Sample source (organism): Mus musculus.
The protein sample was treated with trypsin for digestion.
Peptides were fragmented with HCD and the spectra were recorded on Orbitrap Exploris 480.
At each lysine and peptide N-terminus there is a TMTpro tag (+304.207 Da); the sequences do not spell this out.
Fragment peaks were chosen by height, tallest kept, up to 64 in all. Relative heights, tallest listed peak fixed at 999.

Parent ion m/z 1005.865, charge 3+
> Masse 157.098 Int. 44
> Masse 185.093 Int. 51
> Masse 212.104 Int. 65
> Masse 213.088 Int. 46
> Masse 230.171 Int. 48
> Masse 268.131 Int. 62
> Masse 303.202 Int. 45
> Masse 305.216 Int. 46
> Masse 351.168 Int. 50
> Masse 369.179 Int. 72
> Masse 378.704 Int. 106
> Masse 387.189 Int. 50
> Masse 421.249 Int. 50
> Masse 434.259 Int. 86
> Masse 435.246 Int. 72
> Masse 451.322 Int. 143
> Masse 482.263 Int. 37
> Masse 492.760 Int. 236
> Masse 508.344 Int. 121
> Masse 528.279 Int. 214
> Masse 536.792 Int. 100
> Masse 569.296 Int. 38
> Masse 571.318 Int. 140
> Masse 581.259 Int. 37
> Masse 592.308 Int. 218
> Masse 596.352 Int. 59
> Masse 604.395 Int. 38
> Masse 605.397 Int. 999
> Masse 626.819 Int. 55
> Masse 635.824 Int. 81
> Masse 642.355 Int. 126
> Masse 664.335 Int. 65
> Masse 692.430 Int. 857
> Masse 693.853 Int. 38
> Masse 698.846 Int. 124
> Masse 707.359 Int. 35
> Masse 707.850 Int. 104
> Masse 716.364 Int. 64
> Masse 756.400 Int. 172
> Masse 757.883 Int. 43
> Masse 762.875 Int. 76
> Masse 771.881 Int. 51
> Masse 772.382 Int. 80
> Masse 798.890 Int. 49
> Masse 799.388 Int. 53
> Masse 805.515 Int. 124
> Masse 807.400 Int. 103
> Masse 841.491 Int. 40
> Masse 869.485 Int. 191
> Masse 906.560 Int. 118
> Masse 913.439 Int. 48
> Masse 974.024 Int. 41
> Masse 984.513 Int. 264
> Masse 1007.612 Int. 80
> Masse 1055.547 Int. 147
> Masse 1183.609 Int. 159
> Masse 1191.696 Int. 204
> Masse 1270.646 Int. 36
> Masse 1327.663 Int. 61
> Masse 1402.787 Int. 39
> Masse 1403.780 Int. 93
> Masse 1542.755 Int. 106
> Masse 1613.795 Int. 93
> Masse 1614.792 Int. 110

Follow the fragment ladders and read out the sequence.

The precursor has m/z 1005.865 and charge 3+, which gives a neutral mass of 3014.573 Da.

y ladder as read from the C-terminus, with water plus a proton (19.018) as the base:
y1 451.322: +432.304 = K(+304.21)
y2 508.344: +57.022 = G
y3 605.397: +97.053 = P
y4 692.430: +87.033 = S
y5 805.515: +113.085 = L/I
y6 906.560: +101.045 = T
y7 1007.612: +101.052 = T
y9 1191.696: +184.084 = a gap, perhaps P + S
y11 1402.787: +211.091 = a gap, perhaps N + P
From the final y ion to the full peptide (MH+): 1612.79 = a stretch of undetermined residues

b series, N-terminal end first, starting from the mass of a proton (1.007):
b1 434.259: +433.252 = E with the terminal +304.21
b2 571.318: +137.059 = H
b3 642.355: +71.037 = A
b4 756.400: +114.045 = N
b5 869.485: +113.085 = L/I
b6 984.513: +115.028 = D
b7 1055.547: +71.034 = A
b8 1183.609: +128.062 = Q
b9 1270.646: +87.037 = S
b10 1327.663: +57.017 = G
b12 1542.755: +215.092 = a gap, perhaps N + T, or Q + S
b13 1613.795: +71.040 = A

So far the sequence reads EHANLDAQSG(215.092 Da)A(211.091 Da)(184.084 Da)TTLSPGK, with masses in place of the unread parts. Any L could be I.

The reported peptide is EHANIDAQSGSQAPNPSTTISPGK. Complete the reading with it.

The gap of 215.092 is SQ, calculated 215.091.
The gap of 211.091 is PN, calculated 211.096.
The gap of 184.084 is PS, calculated 184.085.
The peptide's calculated mass is 3014.555 Da.

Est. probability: 99%
Annotated peaks: y1+ (451.322), y2+ (508.344), y3+ (605.397), y3++ (303.202), y4+ (692.430), y5+ (805.515), y6+ (906.560), y7+ (1007.612), y9+ (1191.696), y9++ (596.352), y11+ (1402.787), b1+ (434.259), b2+ (571.318), b3+ (642.355), b4+ (756.400), b4++ (378.704), b5+ (869.485), b5++ (435.246), b6+ (984.513), b6++ (492.760), b7+ (1055.547), b7++ (528.279), b8+ (1183.609), b8++ (592.308), b9+ (1270.646), b9++ (635.824), b10+ (1327.663), b10++ (664.335), b11++ (707.850), b12+ (1542.755), b12++ (771.881), b13+ (1613.795), b13++ (807.400), b9-H2O++ (626.819), b11-H2O++ (698.846), b12-H2O++ (762.875), b13-NH3++ (798.890), a5+ (841.491), internal PS-CO (157.098), internal PS (185.093), internal PN (212.104), internal PSTT (387.189), whole tag (305.216), b12++ M+1 (772.382), b13-NH3++ M+1 (799.388), b13+ M+1 (1614.792)